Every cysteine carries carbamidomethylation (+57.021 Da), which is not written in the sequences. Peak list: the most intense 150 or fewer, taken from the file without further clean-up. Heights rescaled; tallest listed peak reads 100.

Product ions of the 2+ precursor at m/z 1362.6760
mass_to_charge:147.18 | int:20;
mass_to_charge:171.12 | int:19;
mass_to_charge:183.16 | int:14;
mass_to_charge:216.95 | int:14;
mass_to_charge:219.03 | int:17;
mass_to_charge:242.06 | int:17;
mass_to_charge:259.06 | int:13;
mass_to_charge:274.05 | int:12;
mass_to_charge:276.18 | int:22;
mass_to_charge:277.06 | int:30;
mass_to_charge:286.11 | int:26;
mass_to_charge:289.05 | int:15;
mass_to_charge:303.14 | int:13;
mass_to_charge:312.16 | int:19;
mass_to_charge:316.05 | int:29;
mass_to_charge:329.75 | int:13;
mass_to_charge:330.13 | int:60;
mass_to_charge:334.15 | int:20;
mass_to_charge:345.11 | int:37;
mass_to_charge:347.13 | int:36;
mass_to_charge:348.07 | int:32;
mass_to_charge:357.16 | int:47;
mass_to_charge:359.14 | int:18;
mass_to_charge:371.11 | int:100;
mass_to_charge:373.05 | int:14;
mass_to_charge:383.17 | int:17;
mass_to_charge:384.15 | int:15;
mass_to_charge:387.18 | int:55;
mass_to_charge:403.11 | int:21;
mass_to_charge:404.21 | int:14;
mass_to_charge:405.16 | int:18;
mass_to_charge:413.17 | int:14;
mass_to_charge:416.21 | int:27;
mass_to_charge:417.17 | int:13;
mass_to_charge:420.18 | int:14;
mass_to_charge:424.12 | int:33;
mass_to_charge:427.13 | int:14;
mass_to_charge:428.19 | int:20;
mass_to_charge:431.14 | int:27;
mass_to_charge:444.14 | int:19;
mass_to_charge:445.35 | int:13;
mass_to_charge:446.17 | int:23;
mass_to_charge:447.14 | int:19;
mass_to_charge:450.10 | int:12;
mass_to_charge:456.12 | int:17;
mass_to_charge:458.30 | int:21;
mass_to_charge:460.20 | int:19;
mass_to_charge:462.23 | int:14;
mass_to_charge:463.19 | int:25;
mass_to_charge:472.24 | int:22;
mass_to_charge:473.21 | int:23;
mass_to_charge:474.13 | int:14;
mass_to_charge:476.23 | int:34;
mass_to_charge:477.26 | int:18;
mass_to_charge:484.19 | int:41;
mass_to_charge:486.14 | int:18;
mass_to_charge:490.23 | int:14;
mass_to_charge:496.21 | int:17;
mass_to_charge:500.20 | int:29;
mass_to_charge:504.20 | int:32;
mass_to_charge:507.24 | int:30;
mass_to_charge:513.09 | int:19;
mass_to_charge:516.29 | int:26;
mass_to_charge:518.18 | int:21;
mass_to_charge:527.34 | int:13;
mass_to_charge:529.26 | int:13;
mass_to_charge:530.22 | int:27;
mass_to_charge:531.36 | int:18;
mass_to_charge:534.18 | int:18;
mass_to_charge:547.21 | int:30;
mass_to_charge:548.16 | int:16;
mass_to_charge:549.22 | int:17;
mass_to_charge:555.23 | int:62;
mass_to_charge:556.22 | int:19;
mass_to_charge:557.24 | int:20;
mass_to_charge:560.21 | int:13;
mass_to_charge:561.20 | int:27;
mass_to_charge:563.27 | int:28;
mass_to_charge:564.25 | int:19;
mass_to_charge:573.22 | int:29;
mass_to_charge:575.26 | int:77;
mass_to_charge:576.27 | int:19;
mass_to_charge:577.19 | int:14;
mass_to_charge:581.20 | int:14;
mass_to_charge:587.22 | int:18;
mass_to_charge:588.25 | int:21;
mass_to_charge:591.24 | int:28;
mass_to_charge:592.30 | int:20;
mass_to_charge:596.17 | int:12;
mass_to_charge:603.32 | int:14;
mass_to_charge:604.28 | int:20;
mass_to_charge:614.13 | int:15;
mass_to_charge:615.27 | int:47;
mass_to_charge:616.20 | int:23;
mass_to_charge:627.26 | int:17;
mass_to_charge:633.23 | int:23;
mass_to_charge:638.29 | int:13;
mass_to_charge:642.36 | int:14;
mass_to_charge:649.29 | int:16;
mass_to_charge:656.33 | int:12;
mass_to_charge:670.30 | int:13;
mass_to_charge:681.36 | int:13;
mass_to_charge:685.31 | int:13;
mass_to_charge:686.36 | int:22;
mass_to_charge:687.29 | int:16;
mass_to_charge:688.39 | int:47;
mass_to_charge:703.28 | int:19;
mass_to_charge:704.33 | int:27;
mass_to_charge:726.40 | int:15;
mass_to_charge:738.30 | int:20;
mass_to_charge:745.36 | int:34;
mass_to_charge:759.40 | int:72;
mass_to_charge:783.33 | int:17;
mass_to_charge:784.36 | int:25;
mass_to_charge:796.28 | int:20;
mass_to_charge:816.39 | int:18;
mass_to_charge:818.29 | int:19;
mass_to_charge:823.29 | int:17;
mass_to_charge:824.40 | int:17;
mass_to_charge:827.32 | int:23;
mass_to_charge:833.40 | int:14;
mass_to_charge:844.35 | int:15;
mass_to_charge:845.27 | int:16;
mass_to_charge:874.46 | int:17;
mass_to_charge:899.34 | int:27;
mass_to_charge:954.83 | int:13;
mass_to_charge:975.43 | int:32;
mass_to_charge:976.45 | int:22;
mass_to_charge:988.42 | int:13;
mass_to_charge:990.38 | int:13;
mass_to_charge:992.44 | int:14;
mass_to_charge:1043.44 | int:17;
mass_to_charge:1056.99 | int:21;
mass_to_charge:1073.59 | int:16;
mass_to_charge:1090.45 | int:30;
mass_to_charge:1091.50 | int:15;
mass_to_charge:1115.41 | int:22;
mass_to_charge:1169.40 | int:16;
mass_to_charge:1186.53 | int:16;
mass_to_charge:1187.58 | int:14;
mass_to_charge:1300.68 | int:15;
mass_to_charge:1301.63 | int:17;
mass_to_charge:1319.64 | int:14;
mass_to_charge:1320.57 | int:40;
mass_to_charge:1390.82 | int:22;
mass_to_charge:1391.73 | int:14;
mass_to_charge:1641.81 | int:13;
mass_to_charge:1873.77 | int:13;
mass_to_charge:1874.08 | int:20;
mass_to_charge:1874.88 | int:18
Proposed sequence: EFAGIDAFPICLATQDTDAIVETVK
Reliability: near certain
Chemical formula: C121H190N28O41S; Calculated mass: 2723.3364 Da; Backbone bonds with an ion: 16 of 24; Precursor neutral mass: 2723.337 Da
Assignments:
ion	m/z
y1 +K	147.18
y3 +TV	347.13
y4 +E	476.23
y5 +V	575.26
y6 +I	688.39
y7 +A	759.40
y8 +D	874.46
y9 +T	975.43
y10 +D	1090.45
y12 +TQ	1319.64
y17	1873.77
b2 +EF	277.06
b4 +AG	405.16
b5 +I	518.18
b6 +D	633.23
b7 +A	704.33
y5-H2O	557.24
y6-H2O	670.30
y12-H2O	1301.63
b2-H2O	259.06
b3-H2O	330.13
b4-H2O	387.18
b5-H2O	500.20
b6-H2O	615.27
b8-H2O	833.40
b10-H2O	1043.44
a5	490.23
a8	823.29
y5 iso1	576.27
b6-H2O iso1	616.20
y9 iso1	976.45
y10 iso1	1091.50

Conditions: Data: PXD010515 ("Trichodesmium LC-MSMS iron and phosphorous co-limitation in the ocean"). Source species: Trichodesmium erythraeum IMS101. Conditions of this sample: strain: IMS101. Proteolytic enzyme: trypsin. The mass spectrometer was Orbitrap Fusion. Fragment masses are of low resolution, good to about 0.5 m/z.